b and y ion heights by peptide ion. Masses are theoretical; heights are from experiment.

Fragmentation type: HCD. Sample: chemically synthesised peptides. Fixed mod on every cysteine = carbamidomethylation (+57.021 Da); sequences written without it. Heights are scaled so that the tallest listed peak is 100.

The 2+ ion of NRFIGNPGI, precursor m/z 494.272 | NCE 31
132.102 4 y1
189.123 2 y2
271.151 4 b2
286.176 49 y3
294.666 1 b5++
351.688 2 b6++
400.214 2 b7++
400.219 2 y4
418.220 3 b3
428.725 1 b8++
531.304 7 b4
588.325 11 b5
702.368 100 b6
856.442 14 b8

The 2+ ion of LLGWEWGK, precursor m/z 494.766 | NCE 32
147.113 5 y1
204.134 8 y2
227.175 16 b2
284.197 2 b3
353.171 1 y5++
390.214 32 y3
438.224 1 y7++
519.256 12 y4
705.336 6 y5
762.357 100 y6
875.441 24 y7

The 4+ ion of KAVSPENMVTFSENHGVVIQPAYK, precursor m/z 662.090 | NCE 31
147.113 23 y1
200.139 2 b2
242.150 5 b5++
299.208 11 b3
306.671 3 b6++
310.176 27 y2
363.693 11 b7++
381.213 4 y3
386.240 13 b4
429.213 7 b8++
478.266 69 y4
483.293 3 b5
529.271 6 b10++
530.275 2 y14+++
606.325 11 y5
612.335 23 b6
613.338 15 y11++
646.321 2 b12++
677.859 6 y12++
719.409 12 y6
721.375 45 y13++
723.365 3 b20+++
726.378 87 b7
794.910 32 y14++
818.477 15 y7
845.433 100 y15++
857.419 65 b8
894.968 19 y16++
917.545 4 y8
956.487 10 b9
960.488 4 y17++
974.567 21 y9
1017.509 4 y18++
1057.535 5 b10
1084.544 7 b20++
1111.626 7 y10
1130.557 3 y20++
1441.743 2 y13

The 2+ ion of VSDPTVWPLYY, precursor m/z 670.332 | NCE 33
182.081 56 y1
187.108 6 b2
302.135 14 b3
345.145 100 y2
399.187 7 b4
458.229 5 y3
500.235 23 b5
555.281 66 y4
599.304 67 b6
741.361 72 y5
785.383 55 b7
882.436 16 b8
995.520 11 b9

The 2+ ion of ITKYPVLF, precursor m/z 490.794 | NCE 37
166.086 100 y1
215.139 12 b2
279.170 44 y2
302.179 7 b5++
343.234 14 b3
475.292 29 y4
506.297 47 b4
603.350 13 b5
638.355 9 y5
702.419 28 b6
766.450 6 y6
815.503 2 b7
867.497 6 y7

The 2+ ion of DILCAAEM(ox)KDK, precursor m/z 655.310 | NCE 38
147.113 40 y1
229.118 100 b2
262.140 13 y2
342.202 14 b3
390.235 17 y3
484.712 22 y8++
537.270 18 y4
541.254 13 y9++
666.313 13 y5
737.350 31 y6
808.387 36 y7
968.418 38 y8
1081.502 19 y9

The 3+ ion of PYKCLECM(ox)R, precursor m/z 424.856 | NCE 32
175.119 49 y1
195.113 5 b3++
241.596 5 y3++
261.123 53 b2
322.154 18 y2
331.670 11 b5++
389.218 14 b3
396.191 6 b6++
442.675 4 y6++
482.185 87 y3
506.722 48 y7++
549.249 32 b4
588.254 31 y8++
611.228 79 y4
662.333 11 b5
724.312 46 y5
791.376 4 b6
884.342 100 y6
1012.437 3 y7

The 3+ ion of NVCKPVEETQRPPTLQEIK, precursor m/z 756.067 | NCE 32
147.113 15 y1
214.119 13 b2
260.197 14 y2
374.149 15 b3
517.298 4 y4
671.333 7 b11++
720.396 3 y12++
784.918 5 y13++
875.451 5 b15++
882.978 100 y15++
925.535 13 y8
939.481 7 b16++
947.026 20 y16++
1004.002 12 b17++
1027.041 29 y17++
1439.785 3 y12

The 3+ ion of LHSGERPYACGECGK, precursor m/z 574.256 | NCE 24
147.113 1 y1
204.134 1 y2
251.150 36 b2
338.182 4 b3
340.677 1 b6++
355.633 1 y6++
364.165 2 y3
470.735 1 b8++
506.254 1 b9++
521.210 1 y9++
524.246 1 b5
550.229 1 y5
586.269 1 b10++
599.261 1 y10++
614.780 1 b11++
663.782 1 y11++
679.301 2 b12++
680.347 1 b6
692.293 10 y12++
710.260 1 y6
735.809 100 y13++
759.317 1 b13++
781.297 1 y7
787.827 1 b14++
804.338 2 y14++
1041.413 1 y9

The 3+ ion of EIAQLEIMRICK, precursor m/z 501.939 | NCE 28
147.113 3 y1
243.134 10 b2
307.143 4 y2
354.188 3 y5++
410.730 13 y6++
420.228 2 y3
442.230 2 b4
475.252 30 y7++
531.794 99 y8++
555.314 1 b5
576.329 3 y4
595.823 33 y9++
599.337 1 b10++
631.341 100 y10++
679.352 1 b11++
687.883 3 y11++
707.369 8 y5
820.453 10 y6
949.496 8 y7
1062.580 6 y8

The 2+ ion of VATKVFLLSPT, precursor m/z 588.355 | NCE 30
120.066 2 y1
171.113 4 b2
217.118 100 y2
272.160 1 b3
304.150 20 y3
380.242 1 b7++
400.255 2 b4
480.300 1 b9++
499.324 4 b5
528.826 1 b10++
530.318 1 y5
646.392 4 b6
759.476 7 b7
872.560 9 b8
959.592 14 b9
1005.598 1 y9
1076.635 1 y10

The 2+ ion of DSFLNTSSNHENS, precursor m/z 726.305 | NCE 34
106.050 10 y1
203.066 50 b2
220.093 5 y2
350.135 100 b3
463.219 16 b4
486.194 82 y4
495.200 8 y9++
600.237 24 y5
687.269 37 y6
774.301 64 y7
875.349 66 y8
989.392 94 y9
1102.476 47 y10
1103.475 11 b10

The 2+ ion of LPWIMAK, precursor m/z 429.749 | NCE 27
147.113 8 y1
211.144 4 b2
218.150 3 y2
324.681 1 y5++
349.190 8 y3
373.207 100 y6++
397.223 5 b3
462.274 10 y4
510.307 1 b4
641.348 1 b5
648.354 21 y5
712.385 1 b6
745.407 21 y6

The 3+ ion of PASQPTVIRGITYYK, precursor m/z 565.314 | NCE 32
147.113 25 y1
169.097 39 b2
237.123 1 y3++
256.129 12 b3
310.176 23 y2
384.188 12 b4
473.239 6 y3
475.775 1 b9++
504.285 2 b10++
556.827 1 y9++
560.827 2 b11++
574.287 6 y4
582.288 1 b6
607.351 4 y10++
611.351 9 b12++
655.877 100 y11++
681.357 1 b7
692.883 4 b13++
719.906 5 y12++
744.393 4 y6
763.422 70 y13++
774.414 1 b14++
798.941 60 y14++
900.494 3 y7
1013.578 4 y8
1112.646 4 y9
1120.647 1 b11
1213.694 3 y10
1221.695 2 b12
1310.747 27 y11
1384.758 2 b13